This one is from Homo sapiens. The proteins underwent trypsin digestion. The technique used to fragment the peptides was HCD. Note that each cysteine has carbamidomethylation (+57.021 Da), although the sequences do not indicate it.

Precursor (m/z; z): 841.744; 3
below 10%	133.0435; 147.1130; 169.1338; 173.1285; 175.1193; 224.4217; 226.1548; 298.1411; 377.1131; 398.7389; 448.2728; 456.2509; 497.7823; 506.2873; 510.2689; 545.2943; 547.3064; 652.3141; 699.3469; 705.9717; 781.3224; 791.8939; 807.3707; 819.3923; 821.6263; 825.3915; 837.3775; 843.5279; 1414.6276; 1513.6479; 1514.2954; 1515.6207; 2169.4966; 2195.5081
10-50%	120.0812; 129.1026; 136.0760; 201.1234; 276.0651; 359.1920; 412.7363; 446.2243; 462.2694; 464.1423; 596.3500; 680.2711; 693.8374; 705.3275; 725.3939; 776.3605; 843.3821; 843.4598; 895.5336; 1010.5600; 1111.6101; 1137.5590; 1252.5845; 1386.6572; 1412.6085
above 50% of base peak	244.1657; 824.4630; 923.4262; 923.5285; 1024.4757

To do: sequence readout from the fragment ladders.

Since the precursor at m/z 841.744 has charge 3+, its neutral mass is 2522.210 Da.

Series: y; read from: C-terminus; start: water plus a proton (19.018):
y1 147.1130: +128.0952 = K
y2 244.1657: +97.0527 = P
y3 359.1920: +115.0263 = D
y4 446.2243: +87.0323 = S
y5 545.2943: +99.0700 = V
y6 705.3275: +160.0332 = C(+57.02)
y7 776.3605: +71.0330 = A
y8 923.4262: +147.0657 = F
y9 1024.4757: +101.0495 = T
y10 1137.5590: +113.0833 = L/I
y11 1252.5845: +115.0255 = D
y12 1412.6085: +160.0240 = C(+57.02)
y13 1513.6479: +101.0394 = T
From the last y ion up to MH+: 1009.57 = a gap, left open

b ladder from the N-terminus, baseline proton = 1.007:
b? 596.3500: +595.3427 = a gap, left open
b? 725.3939: +129.0439 = E
b? 824.4630: +99.0691 = V
b? 923.5285: +99.0655 = V
b? 1010.5600: +87.0315 = S
b? 1111.6101: +101.0501 = T
b? 1386.6572: +275.0471 = a mass that would fit C(+57.02) + D

Putting the steps together: (595.3427 Da)EVVSTCDLTFACVSDPK. This is not a full sequence. L is written for L/I.

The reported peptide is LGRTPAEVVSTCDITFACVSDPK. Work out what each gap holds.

595.3427 Da is LGRTPA, whose residues add up to 595.344.
Whole peptide: calculated 2522.215 Da, measured 2522.210.

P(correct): 0.99
Interpreted peaks:
120.0812 imm F
129.1026 y1-H2O
133.0435 imm C(cam)
147.1130 y1
226.1548 y2-H2O
244.1657 y2
276.0651 internal CD
298.1411 internal PAE
359.1920 y3
377.1131 internal TCD
412.7363 b8(2+)
446.2243 y4
462.2694 b9(2+)
464.1423 internal STCD
545.2943 y5
547.3064 b11-H2O(2+)
596.3500 b6
693.8374 b13(2+)
705.3275 y6
725.3939 b7
776.3605 y7
791.8939 b15-H2O(2+)
824.4630 b8
895.5336 a9
923.4262 y8
923.5285 b9
1010.5600 b10
1024.4757 y9
1111.6101 b11
1137.5590 y10
1252.5845 y11
1386.6572 b13
1412.6085 y12
1513.6479 y13